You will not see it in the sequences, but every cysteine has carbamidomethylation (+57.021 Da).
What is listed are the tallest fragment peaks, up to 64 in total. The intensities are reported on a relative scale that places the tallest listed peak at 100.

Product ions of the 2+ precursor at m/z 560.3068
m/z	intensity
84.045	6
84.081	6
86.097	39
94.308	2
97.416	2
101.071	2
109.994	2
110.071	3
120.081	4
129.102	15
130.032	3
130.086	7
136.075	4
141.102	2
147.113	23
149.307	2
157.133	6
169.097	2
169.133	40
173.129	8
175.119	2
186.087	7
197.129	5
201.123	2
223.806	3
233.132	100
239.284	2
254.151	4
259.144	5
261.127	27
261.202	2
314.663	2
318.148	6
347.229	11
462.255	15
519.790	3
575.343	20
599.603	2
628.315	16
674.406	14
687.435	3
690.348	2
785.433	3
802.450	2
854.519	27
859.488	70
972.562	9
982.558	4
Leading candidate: M(ox)LGQVLDSLK (prob. 99%)
Calculated monoisotopic mass: 1118.6005 Da
Error: -1.3 ppm
Matched intensity: 71%
Bonds covered: 7 of 9
Measured neutral mass: 1118.599 Da
Ion assignments:
  84.045 imm(Q-NH3)
  84.081 imm(K-NH3)
  86.097 imm(L/I)
  101.071 imm(Q)
  129.102 y1-H2O
  130.086 y1-NH3
  147.113 y1
  173.129 int(SL-CO)
  186.087 int(GQ)
  197.129 b2-CH4SO
  201.123 int(SL)
  233.132 a2
  254.151 b3-CH4SO
  261.127 b2
  318.148 b3
  347.229 y3
  462.255 y4
  575.343 y5
  674.406 y6
  785.433 y7-NH3
  859.488 y8

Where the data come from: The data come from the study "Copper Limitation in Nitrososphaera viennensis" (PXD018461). Organism: Nitrososphaera viennensis EN76. Conditions of this sample: strain: EN76; material: cells; treatment: copper limitation (TETA chelator); time: 13 days; extract: TRIzol protein extract. Peptides were produced with trypsin as the protease. MS/MS acquired on Q Exactive Plus. These are deconvoluted peaks, so an ion of higher charge, the precursor included, can appear at its 1+ m/z.